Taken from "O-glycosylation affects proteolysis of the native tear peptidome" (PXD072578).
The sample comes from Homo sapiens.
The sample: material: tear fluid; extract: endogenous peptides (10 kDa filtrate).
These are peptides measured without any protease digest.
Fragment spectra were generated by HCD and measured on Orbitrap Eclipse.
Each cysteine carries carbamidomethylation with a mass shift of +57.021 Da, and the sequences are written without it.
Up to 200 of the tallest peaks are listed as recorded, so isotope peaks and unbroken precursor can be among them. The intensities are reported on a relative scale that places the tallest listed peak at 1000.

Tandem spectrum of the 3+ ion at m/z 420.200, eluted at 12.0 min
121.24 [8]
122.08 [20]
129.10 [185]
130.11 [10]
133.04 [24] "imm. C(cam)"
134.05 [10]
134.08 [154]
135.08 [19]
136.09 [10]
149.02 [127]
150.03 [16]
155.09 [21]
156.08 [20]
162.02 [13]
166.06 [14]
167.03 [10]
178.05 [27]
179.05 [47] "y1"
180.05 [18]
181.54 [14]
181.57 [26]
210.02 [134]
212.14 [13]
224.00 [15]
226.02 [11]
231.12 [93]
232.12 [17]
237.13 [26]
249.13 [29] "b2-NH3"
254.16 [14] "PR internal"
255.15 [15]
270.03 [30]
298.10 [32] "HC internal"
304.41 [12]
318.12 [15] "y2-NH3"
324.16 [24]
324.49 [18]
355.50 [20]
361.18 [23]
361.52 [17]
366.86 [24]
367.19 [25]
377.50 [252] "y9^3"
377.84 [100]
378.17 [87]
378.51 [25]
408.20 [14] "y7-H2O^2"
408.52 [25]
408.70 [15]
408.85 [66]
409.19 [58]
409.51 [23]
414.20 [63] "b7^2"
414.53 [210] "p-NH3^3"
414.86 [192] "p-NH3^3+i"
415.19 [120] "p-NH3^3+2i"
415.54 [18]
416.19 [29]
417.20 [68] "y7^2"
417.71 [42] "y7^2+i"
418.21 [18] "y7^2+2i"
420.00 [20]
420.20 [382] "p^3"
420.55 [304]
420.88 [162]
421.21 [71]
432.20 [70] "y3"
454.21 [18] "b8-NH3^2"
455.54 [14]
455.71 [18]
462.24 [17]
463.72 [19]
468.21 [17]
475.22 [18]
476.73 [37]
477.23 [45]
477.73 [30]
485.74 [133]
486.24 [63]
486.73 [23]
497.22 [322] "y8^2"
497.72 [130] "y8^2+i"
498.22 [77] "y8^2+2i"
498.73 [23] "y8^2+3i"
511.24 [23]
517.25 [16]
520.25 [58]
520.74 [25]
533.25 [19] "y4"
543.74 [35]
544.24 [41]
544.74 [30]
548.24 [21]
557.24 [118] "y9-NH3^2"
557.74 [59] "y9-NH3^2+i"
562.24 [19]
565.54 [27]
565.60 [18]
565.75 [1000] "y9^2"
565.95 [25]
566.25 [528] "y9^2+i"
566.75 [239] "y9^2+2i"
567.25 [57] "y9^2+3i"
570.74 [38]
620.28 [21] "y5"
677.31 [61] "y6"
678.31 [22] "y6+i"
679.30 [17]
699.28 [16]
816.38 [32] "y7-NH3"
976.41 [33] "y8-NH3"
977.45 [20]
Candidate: KHCRGSTPRC
Assignment confidence: 99%
Alternative assignments: none
Molecular formula: C48H83N21O15S2 | Theoretical neutral mass: 1257.5819 Da | Intensity explained: 58% | Backbone bonds with an ion: 8 of 9 | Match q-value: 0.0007 | Source protein: Phospholipase A2, membrane associated (PLA2G2A, P14555) | Observed mass: 1257.578 Da | Stretches of unproven order: P8-R9